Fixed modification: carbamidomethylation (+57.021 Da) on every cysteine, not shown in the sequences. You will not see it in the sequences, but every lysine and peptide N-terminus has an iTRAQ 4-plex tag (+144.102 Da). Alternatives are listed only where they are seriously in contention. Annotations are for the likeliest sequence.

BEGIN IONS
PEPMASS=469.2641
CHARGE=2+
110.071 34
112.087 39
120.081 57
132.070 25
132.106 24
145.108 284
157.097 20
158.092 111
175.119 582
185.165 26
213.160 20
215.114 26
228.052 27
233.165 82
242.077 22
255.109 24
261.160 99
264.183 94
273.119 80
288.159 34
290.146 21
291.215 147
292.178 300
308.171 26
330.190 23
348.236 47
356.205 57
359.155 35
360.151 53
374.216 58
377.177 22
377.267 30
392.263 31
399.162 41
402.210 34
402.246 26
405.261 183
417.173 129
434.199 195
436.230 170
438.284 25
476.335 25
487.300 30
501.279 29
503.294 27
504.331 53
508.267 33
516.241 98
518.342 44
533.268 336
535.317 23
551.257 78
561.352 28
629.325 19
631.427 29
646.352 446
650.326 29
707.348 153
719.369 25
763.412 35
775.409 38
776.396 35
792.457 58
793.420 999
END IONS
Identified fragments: 175.12 -> y1 | 290.15 -> y2 | 377.18 -> y3 | 434.20 -> y4 | 533.27 -> y5 | 646.35 -> y6 | 292.18 -> b1 | 405.26 -> b2 | 504.33 -> b3 | 561.35 -> b4 | 763.41 -> b6 | 158.09 -> y1-NH3 | 273.12 -> y2-NH3 | 360.15 -> y3-NH3 | 417.17 -> y4-NH3 | 516.24 -> y5-NH3 | 629.33 -> y6-NH3 | 264.18 -> a1 | 377.27 -> a2 | 476.34 -> a3 | 157.10 -> int(VG) | 185.17 -> int(IV-CO) | 213.16 -> int(IV) | 359.16 -> int(VGSD) | 112.09 -> imm R-NH3 | 120.08 -> imm F | 145.11 -> whole tag
Possible identities:
  FIVGSDR (confidence 0.98)
Calculated mass: 936.5151 Da
Share of listed intensity explained: 55%
Cleavages seen: 6 of 6
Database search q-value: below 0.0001
Residues whose order the peaks leave open: none

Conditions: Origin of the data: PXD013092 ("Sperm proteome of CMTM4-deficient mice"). This sample is of Mus musculus origin. Conditions of this sample: material: sperm; itraq mix: Cmtm4 knockout and wild type. The peptides come from proteins digested with trypsin. Recorded on Q Exactive.